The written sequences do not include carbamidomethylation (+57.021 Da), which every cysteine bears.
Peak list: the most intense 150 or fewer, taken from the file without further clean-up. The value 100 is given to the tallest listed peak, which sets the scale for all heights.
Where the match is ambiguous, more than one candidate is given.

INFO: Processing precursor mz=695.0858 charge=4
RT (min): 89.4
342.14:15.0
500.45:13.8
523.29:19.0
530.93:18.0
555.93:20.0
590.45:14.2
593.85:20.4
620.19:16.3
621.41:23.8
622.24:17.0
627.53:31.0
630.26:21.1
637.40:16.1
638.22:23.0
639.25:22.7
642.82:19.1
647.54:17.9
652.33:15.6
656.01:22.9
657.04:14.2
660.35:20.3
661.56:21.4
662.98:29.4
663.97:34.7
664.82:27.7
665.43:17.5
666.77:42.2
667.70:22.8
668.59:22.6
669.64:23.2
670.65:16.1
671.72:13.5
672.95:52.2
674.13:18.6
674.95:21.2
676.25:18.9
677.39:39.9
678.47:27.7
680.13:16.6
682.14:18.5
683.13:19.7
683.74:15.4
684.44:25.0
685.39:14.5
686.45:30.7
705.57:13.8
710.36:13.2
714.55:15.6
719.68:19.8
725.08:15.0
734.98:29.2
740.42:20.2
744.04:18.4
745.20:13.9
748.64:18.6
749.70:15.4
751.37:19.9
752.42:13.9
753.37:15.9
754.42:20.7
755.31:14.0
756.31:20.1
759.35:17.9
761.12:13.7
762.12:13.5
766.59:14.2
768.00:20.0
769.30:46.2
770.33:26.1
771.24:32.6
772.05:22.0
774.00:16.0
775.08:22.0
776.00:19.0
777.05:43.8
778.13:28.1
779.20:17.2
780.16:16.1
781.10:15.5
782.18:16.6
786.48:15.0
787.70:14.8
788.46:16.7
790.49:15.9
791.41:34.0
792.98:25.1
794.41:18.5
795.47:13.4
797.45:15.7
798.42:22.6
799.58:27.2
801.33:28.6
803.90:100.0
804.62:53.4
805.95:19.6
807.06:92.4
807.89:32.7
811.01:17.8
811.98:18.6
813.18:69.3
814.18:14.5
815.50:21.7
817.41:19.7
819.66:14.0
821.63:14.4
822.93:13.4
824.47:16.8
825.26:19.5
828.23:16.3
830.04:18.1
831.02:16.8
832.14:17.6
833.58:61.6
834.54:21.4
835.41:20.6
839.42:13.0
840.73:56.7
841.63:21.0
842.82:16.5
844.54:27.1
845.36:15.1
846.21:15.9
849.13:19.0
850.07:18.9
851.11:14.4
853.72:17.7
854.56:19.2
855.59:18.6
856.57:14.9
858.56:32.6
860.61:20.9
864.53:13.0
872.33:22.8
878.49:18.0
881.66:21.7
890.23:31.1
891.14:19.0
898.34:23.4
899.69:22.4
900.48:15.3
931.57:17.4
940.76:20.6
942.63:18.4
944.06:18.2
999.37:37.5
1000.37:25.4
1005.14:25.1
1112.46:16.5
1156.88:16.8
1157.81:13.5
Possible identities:
1. GGNIGDGGGAADRVINQILTEMDGMSTK (confidence 99%)
PTMs: none | Theoretical neutral mass: 2776.3120 Da | Taxon: Mus musculus | Residues the ladder does not order: G1-I4, G5-A10, A11-R13, V14-I15, G24-K28
What each peak is: 833.58 = b18++, 840.73 = y15++, 769.30 = y7, 777.05 = b17++, 677.39 = y12++, 999.37 = y9, 890.23 = b19++, 770.33 = y7 iso1, 1000.37 = y9 iso1, 1005.14 = b21++, 898.34 = y8, 638.22 = y6, 656.01 = b15++, 756.31 = b10, 523.29 = y5, 1112.46 = y10, 342.14 = b4

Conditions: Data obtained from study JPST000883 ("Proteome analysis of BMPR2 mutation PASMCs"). Origin (species): Mus musculus. Experimental condition: material: pulmonary artery smooth muscle cells; treatment: hypoxia. Enzyme: trypsin. Data acquired on Orbitrap Fusion ETD. Expect fragment mass errors of up to 0.5 m/z.